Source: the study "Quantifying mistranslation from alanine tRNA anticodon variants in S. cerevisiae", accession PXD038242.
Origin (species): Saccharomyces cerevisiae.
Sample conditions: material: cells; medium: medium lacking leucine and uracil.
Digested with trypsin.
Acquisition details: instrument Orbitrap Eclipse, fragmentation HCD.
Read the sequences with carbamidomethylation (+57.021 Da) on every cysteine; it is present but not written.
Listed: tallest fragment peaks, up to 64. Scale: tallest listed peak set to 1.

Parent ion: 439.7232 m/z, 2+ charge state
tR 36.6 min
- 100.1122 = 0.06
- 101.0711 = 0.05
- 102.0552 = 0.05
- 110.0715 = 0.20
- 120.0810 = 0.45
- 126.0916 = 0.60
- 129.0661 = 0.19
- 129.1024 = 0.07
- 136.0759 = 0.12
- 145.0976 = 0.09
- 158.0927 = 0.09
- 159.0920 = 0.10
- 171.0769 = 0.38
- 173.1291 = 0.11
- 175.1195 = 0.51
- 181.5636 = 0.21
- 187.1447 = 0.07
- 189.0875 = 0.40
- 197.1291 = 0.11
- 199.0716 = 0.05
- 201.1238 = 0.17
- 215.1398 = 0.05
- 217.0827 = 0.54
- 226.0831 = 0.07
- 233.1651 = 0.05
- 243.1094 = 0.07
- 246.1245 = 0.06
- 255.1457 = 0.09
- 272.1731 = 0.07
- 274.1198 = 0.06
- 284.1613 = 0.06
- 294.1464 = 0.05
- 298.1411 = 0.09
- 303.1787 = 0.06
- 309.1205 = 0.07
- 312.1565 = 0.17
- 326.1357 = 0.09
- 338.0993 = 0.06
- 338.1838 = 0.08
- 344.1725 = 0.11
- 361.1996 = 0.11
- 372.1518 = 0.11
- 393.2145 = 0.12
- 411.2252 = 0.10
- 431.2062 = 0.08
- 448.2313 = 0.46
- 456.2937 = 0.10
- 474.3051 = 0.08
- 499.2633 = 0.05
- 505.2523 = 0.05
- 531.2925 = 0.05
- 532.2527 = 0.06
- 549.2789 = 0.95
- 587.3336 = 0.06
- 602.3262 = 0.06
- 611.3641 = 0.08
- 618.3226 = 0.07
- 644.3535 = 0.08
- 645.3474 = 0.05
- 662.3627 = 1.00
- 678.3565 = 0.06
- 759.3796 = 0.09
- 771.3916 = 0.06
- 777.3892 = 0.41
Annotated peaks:
158.0927,y1-NH3
159.0920,immonium W
175.1195,y1
187.1447,internal-LT-CO
189.0875,a2
197.1291,internal-LT-H2O
199.0716,b2-H2O
215.1398,internal-LT
217.0827,b2
246.1245,internal-SW-CO
274.1198,internal-SW
312.1565,b3-H2O
344.1725,y2-NH3
361.1996,y2
448.2313,y3
532.2527,y4-NH3
549.2789,y4
644.3535,y5-H2O
662.3627,y5
759.3796,y6-H2O
777.3892,y6
Shortlist:
- TDLTSWR 99%
Modifications: none; Molecular formula: C38H59N11O13; Share of listed intensity explained: 53%; Cleavages seen: 6 of 6; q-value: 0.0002; Protein match: Sorting nexin MVP1 (MVP1, P40959); Protein positions: 244-250; Order taken from the database: none